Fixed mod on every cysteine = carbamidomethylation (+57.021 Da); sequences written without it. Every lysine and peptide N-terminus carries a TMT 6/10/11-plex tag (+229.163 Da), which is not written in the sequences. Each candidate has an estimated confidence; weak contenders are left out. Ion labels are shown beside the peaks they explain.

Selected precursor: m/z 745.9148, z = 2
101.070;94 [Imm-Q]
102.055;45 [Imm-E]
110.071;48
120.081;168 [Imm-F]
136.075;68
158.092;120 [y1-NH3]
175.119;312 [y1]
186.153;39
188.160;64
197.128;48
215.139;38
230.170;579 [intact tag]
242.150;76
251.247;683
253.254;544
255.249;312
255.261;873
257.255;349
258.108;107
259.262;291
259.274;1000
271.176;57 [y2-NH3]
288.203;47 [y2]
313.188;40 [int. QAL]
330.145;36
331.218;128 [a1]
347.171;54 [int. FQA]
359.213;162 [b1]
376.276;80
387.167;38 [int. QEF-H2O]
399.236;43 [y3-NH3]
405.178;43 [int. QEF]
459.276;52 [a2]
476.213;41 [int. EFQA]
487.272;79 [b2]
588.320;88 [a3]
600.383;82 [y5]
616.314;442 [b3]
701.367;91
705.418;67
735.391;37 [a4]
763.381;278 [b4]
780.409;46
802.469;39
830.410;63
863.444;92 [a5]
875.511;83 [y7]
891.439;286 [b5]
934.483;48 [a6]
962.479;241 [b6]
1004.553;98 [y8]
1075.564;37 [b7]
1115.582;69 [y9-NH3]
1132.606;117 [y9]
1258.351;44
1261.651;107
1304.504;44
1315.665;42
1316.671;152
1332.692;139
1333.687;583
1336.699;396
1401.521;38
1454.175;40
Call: EQEFQALQLR
Confidence in the match: secure, 99%
Mods: only the fixed ones
Formula: C63[13C]4H108N17[15N]O20
Calculated monoisotopic mass: 1489.8092 Da
Explained intensity: 39%
Bond coverage: 9 of 9
Protein: Ribosome-binding protein 1 (MGAL_10B058790, A0A8B6CZE9)
Protein positions: 36-45
Residues the ladder does not order: none

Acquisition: Organism of origin: Mytilus galloprovincialis. Conditions of this sample: run type: fraction series; material: hemocytes; tmt mix: 5 control and 5 Vibrio splendidus infected pools; fraction: high pH fraction 4. Protease for the digest: trypsin. MS instrument: LTQ Orbitrap Elite.